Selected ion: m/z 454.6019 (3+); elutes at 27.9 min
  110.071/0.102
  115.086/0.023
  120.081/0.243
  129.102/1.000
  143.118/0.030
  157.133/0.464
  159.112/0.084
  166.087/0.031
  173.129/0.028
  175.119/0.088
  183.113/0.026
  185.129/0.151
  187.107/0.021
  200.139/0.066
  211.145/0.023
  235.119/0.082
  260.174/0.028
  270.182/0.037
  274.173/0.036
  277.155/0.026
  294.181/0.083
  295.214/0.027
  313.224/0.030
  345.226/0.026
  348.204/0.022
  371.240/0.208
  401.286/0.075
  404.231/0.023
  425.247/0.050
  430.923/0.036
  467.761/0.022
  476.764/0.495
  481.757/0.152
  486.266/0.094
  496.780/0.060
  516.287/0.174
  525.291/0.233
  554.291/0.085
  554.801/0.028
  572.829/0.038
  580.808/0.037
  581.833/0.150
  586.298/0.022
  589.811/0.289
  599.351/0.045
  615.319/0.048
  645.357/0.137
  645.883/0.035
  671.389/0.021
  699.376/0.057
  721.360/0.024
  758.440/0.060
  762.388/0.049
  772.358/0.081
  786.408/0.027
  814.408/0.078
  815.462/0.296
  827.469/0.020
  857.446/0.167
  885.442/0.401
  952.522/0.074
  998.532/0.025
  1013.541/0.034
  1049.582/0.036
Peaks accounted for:
175.119,y1
401.286,y3
645.357,y5
758.440,y6
815.462,y7
952.522,y8
476.764,y8++
1049.582,y9
525.291,y9++
581.833,y10++
645.883,y11++
430.923,y11+++
200.139,b2
313.224,b3
274.173,b5++
467.761,y8-H2O++
516.287,y9-H2O++
572.829,y10-H2O++
183.113,b2-NH3
295.214,b3-H2O
348.204,internal LPH
110.071,H immonium
Plausible peptides:
1) AKLPHGLEDLIR 99%
PTMs: none | Molecular formula: C61H104N18O17 | Calculated mass: 1360.7827 Da | Matched intensity: 33% | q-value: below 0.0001 | Protein match: Alpha-galactosidase (Amuc_0855, B2UQF3) | Neutral mass: 1360.784 Da | Stretches of unproven order: E8-D9

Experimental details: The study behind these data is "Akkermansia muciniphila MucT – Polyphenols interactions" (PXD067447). Sampled organism(s): Akkermansia muciniphila ATCC BAA-835. Experimental condition: strain: MucT (ATCC BAA-835); material: cells; medium: basal medium; treatment: vehicle control; time: 21 h. Proteins were cut into peptides with trypsin. MS2 spectra: HCD, acquired on Orbitrap Exploris 480.